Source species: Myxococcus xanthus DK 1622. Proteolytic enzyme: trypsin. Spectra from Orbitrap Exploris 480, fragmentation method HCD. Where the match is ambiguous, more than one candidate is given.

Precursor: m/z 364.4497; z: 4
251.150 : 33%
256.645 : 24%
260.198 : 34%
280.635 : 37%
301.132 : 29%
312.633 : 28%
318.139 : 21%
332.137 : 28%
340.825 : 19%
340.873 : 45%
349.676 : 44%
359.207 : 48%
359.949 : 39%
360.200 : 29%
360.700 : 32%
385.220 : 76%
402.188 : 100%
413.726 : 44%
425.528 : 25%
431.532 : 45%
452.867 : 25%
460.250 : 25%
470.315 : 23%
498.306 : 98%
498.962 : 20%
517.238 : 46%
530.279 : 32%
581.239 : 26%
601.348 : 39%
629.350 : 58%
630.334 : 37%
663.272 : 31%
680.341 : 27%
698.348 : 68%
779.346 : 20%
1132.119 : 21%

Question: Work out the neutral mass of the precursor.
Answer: Evaluating 4 × (m/z − 1.00728) gives 1453.770 Da.

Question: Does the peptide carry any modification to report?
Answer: Negative.

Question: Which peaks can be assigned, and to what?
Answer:
260.198 y2
256.645 y4(2+)
698.348 y6
349.676 y6(2+)
413.726 y7(2+)
385.220 b3
498.306 b4
629.350 b5
680.341 y6-H2O
601.348 a5
359.949 precursor-H2O(4+)
360.200 precursor-NH3(4+)
530.279 internal RELM

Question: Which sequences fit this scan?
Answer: VRELMKGEDHLK
P(correct): 0.99

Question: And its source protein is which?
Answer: Chaperone protein HscA homolog (hscA, Q1D2G2), residues 568 to 579.

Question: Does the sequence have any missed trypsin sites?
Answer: The sequence shows 2: after R2 and K6.

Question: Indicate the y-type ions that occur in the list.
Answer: y2, y4, y6 and y7.

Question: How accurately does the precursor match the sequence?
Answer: The computed m/z is 364.4501; the error is therefore -1.0 ppm.